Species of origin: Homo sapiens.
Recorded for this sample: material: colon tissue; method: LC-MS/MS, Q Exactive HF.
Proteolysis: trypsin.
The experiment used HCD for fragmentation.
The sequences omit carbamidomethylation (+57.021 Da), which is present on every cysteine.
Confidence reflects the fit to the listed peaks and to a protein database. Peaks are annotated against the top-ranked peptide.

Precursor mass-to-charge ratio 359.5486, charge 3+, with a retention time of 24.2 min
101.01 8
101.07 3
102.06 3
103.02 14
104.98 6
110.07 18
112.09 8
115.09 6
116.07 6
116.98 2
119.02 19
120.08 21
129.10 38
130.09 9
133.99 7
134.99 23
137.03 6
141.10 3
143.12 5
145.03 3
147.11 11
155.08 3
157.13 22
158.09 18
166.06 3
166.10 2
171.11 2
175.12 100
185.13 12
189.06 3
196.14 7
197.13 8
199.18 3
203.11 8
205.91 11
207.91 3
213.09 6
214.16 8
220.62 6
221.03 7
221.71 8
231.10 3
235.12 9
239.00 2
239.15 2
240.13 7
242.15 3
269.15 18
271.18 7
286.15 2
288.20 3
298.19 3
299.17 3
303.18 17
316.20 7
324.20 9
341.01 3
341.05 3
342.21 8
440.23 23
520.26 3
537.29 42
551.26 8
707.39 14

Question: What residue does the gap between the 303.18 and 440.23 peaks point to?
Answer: Difference 137.05, in line with histidine (H) (residue mass 137.06).

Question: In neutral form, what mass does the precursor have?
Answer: With 1.00728 as the proton mass, (m/z − 1.00728) × 3 = 1075.624 Da.

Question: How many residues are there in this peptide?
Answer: A total of 9 residues.

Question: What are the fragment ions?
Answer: 175.12 (y1) | 537.29 (y4) | 440.23 (y3) | 158.09 (y1-NH3) | 110.07 (imm H) | 269.15 (y4²⁺) | 303.18 (y2) | 707.39 (y6) | 235.12 (int PH) | 112.09 (imm R-NH3) | 214.16 (int QL-CO) | 240.13 (b2-NH3) | 220.62 (y3²⁺) | 143.12 (int LG-CO) | 299.17 (int QLG) | 520.26 (y4-NH3) | 101.07 (imm Q) | 242.15 (int QL) | 171.11 (int LG) | 286.15 (y2-NH3) | 239.15 (b2-H2O)

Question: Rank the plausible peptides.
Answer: {"KQLGLPHQR": "confident, 99%"}

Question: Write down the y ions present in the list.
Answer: y1, y2, y3, y4 and y6.

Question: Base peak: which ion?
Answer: Ion y1 is the peak at m/z 175.12: the last residue (R), charge 1+.

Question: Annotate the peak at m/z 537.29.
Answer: That's y4 at m/z 537.29, in other words the last 4 residues (PHQR), charge 1+.